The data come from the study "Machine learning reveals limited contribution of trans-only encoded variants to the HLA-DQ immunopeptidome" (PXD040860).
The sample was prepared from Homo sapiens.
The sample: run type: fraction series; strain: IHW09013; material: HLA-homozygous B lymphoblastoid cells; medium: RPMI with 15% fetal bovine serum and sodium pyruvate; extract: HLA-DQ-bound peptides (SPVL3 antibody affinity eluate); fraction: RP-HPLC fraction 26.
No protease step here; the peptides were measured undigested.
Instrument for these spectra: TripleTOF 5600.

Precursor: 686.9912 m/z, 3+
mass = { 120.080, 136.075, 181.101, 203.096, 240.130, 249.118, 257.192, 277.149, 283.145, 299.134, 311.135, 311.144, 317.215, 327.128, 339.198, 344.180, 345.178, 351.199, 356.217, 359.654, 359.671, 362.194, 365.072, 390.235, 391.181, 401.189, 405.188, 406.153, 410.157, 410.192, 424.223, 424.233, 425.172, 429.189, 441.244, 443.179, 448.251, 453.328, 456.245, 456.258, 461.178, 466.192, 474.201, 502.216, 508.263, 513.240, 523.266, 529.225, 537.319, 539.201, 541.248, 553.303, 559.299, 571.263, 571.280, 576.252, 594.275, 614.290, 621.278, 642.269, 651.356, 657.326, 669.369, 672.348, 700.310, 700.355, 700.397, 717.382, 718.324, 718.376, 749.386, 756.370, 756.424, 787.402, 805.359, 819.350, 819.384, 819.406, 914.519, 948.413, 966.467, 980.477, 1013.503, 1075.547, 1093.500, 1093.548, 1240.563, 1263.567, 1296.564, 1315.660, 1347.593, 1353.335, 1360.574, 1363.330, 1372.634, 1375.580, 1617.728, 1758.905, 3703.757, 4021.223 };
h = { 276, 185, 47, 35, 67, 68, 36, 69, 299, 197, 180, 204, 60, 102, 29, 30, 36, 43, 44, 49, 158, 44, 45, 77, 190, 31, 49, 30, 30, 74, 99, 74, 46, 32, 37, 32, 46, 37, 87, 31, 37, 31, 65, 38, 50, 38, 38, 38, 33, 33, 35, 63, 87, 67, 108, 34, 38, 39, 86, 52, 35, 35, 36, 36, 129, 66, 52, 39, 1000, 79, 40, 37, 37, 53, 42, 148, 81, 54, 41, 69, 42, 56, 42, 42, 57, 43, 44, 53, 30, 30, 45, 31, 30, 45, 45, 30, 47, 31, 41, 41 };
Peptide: FYLLYYTEFTPTEKDE
Estimated confidence: 0.99
Modifications: none; Molecular formula: C99H135N17O31; Error: +0.4 ppm; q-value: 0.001; Protein match: Beta-2-microglobulin (B2M, P61769); Location: 82-97; Taxon: Homo sapiens; Observed mass: 2057.952 Da; Stretches of unproven order: F1-Y2, Y6-E8, T12-E13, K14-E16
Fragment annotation: 120.080 -> immonium F | 136.075 -> immonium Y | 283.145 -> a2 | 311.135 -> b2 | 311.144 -> y5^2+ | 359.671 -> y6^2+ | 390.235 -> internal YLL | 391.181 -> y3 | 401.189 -> y7-18^2+ | 410.192 -> y7^2+ | 424.223 -> b3 | 456.245 -> internal PTEK | 502.216 -> y4-18 | 537.319 -> b4 | 553.303 -> internal YLLY | 571.280 -> internal PTEKD | 621.278 -> y5 | 700.310 -> y6-18 | 700.355 -> b5 | 718.324 -> y6 | 819.384 -> y7 | 948.413 -> y8-18 | 966.467 -> y8 | 1075.547 -> b8-18 | 1093.548 -> b8 | 1240.563 -> b9 | 1617.728 -> y13-18